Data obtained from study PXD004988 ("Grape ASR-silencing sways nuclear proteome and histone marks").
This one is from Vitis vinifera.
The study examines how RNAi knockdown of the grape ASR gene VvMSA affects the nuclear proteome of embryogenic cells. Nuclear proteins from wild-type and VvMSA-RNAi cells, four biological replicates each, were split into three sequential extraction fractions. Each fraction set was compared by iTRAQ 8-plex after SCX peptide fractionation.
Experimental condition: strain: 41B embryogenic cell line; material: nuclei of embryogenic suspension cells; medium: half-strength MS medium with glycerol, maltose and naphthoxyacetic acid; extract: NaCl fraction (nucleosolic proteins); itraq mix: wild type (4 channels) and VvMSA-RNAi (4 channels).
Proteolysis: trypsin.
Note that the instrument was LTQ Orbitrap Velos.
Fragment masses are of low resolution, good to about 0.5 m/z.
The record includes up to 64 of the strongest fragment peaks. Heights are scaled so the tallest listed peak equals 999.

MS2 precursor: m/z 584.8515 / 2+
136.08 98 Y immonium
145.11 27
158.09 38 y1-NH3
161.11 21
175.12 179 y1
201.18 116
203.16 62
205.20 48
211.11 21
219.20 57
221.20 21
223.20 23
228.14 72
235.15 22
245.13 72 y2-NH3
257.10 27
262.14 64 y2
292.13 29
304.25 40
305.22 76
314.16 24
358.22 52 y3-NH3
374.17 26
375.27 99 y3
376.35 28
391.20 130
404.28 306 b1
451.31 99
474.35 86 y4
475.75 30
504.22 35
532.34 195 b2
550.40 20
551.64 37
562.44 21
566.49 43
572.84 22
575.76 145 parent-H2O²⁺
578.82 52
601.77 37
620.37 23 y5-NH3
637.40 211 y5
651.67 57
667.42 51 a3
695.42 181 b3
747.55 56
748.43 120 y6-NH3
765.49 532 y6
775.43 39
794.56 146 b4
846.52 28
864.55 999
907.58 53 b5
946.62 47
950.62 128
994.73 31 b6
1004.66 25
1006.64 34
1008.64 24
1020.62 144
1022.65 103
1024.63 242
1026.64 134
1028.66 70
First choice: [iTRAQ8plex]-VQYVLSR
Probability: 0.98
Mods: an iTRAQ 8-plex tag on the N-terminus; Elemental formula: C46[13C]7H89N14[15N]O14; Calculated mass: 1167.6919 Da; Precursor mass error: -2.9 ppm